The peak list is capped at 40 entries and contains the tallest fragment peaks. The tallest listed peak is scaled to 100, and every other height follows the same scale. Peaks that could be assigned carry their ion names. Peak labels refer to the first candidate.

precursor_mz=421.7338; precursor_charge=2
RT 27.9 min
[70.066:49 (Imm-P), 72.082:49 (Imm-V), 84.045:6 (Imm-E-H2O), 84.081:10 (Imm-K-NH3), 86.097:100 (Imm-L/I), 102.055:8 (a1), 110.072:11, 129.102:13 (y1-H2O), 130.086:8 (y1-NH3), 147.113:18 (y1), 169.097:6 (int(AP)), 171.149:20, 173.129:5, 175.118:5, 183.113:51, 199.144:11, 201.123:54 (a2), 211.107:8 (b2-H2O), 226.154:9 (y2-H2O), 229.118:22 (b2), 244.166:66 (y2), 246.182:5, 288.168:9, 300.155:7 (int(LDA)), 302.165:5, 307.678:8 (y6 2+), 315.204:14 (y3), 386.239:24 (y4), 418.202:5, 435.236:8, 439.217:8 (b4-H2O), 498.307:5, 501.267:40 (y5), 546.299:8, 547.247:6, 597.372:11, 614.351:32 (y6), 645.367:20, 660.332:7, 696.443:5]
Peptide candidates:
* EVLDAAPK, near certain, 99%
Mods: none
Elemental formula: C37H63N9O13
Matched intensity: 74%
Bonds covered: 6 of 7
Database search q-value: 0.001
Observed mass: 841.453 Da

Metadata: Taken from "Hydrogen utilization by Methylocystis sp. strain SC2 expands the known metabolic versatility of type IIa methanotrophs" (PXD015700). The analysed material came from Methylocystis hydrogenophila. Sample conditions: strain: SC2; material: cells. Proteolysis: trypsin. Recorded on Q Exactive.